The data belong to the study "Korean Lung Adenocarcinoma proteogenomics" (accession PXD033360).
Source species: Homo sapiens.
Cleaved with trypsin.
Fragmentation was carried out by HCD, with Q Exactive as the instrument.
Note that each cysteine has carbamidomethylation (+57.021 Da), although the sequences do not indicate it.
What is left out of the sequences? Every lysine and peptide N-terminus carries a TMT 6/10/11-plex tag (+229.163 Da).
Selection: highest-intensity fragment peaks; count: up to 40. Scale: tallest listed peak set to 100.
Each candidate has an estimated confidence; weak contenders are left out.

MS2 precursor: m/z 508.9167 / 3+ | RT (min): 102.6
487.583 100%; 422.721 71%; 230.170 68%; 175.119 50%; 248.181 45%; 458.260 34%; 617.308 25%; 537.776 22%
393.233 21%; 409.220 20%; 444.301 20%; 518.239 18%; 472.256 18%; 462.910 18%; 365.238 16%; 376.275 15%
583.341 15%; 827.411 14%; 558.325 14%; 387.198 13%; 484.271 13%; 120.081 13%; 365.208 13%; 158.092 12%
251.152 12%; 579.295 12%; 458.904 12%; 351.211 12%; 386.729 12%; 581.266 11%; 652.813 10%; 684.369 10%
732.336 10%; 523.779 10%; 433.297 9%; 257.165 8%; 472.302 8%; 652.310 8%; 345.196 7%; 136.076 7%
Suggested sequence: DRVEDVMM(ox)ER (moderate, 80%); or DRVEDVM(ox)MER (very low, 20%)
Source protein: Laminin subunit beta-1 (LAMB1, P07942) | Position in protein: 1354-1363 | Measured neutral mass: 1523.728 Da
Fragment assignments for the first candidate: 175.119 = y1, 345.196 = b1, 251.152 = b2 2+, 365.208 = b4 2+, 422.721 = b5 2+, 472.256 = b6 2+, 537.776 = b7 2+, 158.092 = y1-NH3, 387.198 = y3-CH4SO, 518.239 = y4-CH4SO, 617.308 = y5-CH4SO, 732.336 = y6-CH4SO, 484.271 = b2-NH3, 583.341 = b3-NH3, 827.411 = b5-NH3, 487.583 = precursor-CH4SO 3+, 230.170 = whole tag